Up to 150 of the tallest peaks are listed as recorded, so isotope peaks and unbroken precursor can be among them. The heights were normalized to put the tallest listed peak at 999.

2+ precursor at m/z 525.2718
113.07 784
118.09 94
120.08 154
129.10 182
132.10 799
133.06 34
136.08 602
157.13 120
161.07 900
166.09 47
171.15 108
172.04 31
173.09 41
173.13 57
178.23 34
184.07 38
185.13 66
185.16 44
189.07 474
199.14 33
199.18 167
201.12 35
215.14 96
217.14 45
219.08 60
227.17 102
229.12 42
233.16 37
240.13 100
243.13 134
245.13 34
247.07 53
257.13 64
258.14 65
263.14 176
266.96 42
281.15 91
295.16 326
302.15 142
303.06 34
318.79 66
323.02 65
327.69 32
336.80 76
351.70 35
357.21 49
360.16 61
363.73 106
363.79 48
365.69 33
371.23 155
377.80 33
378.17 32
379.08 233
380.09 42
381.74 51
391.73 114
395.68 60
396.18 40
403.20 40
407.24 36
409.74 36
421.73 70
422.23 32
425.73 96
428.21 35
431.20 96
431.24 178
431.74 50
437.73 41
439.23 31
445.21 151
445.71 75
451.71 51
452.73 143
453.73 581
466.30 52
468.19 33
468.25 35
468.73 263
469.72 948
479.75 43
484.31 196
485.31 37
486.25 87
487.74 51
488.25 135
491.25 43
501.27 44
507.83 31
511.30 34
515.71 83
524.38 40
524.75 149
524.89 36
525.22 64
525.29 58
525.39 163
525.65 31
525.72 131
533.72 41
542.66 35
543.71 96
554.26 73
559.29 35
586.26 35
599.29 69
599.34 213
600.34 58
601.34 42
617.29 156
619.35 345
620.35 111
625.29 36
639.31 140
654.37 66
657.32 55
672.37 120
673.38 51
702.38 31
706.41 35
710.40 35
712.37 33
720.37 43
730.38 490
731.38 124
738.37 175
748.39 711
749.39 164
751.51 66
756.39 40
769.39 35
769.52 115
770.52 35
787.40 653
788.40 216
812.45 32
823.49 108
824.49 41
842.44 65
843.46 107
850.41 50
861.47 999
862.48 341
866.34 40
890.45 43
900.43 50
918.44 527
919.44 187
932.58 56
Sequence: GMLEKIDMI
ID confidence: firm
Calculated mass: 1048.5297 Da
Precursor mass error: -0.6 ppm
Bonds covered: 7 of 8
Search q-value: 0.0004
Protein match: RNA-binding protein 12 (RBM12, Q9NTZ6)
Residues: 509-517
Observed mass: 1048.529 Da
Residues whose order the peaks leave open: G1-M2
Peak identities:
* 132.10 = y1
* 263.14 = y2
* 378.17 = y3
* 491.25 = y4
* 619.35 = y5
* 748.39 = y6
* 861.47 = y7
* 431.24 = y7^2
* 189.07 = b2
* 302.15 = b3
* 431.20 = b4
* 559.29 = b5
* 672.37 = b6
* 787.40 = b7
* 918.44 = b8
* 245.13 = y2-H2O
* 360.16 = y3-H2O
* 730.38 = y6-H2O
* 365.69 = y6-H2O^2
* 843.46 = y7-H2O
* 488.25 = y8-NH3^2
* 769.39 = b7-H2O
* 900.43 = b8-H2O
* 161.07 = a2
* 403.20 = a4
* 890.45 = a8
* 201.12 = internal-ID-CO
* 215.14 = internal-LE-CO
* 219.08 = internal-DM-CO
* 229.12 = internal-ID
* 240.13 = internal-EK-H2O
* 243.13 = internal-LE
* 247.07 = internal-DM
* 258.14 = internal-EK
* 357.21 = internal-KID
* 371.23 = internal-LEK
* 484.31 = internal-LEKI
* 486.25 = internal-EKID
* 431.74 = y7^2 13C
* 485.31 = internal-LEKI 13C
* 620.35 = y5 13C
* 673.38 = b6 13C
* 731.38 = y6-H2O 13C
* 749.39 = y6 13C
* 788.40 = b7 13C
* 862.48 = y7 13C
* 919.44 = b8 13C

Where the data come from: Species: Homo sapiens. Experimental condition: material: tumor tissue; clinical group: clear cell renal cell carcinoma; extract: HLA class I peptides (W6/32 immunoprecipitation). No protease was added before measurement. Recorded with HCD fragmentation (instrument: LTQ Orbitrap).